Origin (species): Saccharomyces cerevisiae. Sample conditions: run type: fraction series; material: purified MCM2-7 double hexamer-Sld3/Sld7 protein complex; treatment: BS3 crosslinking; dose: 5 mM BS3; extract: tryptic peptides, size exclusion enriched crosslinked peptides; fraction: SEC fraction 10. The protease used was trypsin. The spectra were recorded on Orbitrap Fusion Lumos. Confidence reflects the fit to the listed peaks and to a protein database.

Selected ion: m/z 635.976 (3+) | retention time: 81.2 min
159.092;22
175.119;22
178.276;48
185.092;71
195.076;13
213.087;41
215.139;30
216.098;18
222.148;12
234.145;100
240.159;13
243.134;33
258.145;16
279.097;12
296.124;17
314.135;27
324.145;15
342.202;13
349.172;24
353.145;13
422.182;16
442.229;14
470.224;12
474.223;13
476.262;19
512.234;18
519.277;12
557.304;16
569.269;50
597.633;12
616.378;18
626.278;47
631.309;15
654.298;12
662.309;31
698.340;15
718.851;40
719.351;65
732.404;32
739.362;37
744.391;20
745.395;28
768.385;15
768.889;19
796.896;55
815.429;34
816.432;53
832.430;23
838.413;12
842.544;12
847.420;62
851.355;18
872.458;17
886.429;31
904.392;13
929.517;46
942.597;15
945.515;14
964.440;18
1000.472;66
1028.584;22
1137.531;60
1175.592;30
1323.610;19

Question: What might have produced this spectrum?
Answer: DPTGVLWHNFLNYDSK
Confidence: 0.99

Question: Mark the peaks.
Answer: 159.092 (imm W) | 185.092 (a2) | 195.076 (b2-H2O) | 213.087 (b2) | 234.145 (y2) | 258.145 (int. TGV) | 279.097 (int. YD) | 296.124 (b3-H2O) | 314.135 (b3) | 324.145 (int. WH) | 349.172 (y3) | 353.145 (b4-H2O) | 442.229 (a5) | 470.224 (b5) | 512.234 (y4) | 569.269 (y9²⁺) | 597.633 (y15³⁺) | 626.278 (y5) | 662.309 (y10²⁺) | 718.851 (y11²⁺) | 719.351 (y11²⁺ isotope) | 739.362 (y6) | 768.385 (y12²⁺) | 768.889 (y12²⁺ isotope) | 796.896 (y13²⁺) | 838.413 (y14-H2O²⁺) | 847.420 (y14²⁺) | 886.429 (y7) | 1000.472 (y8) | 1137.531 (y9) | 1323.610 (y10)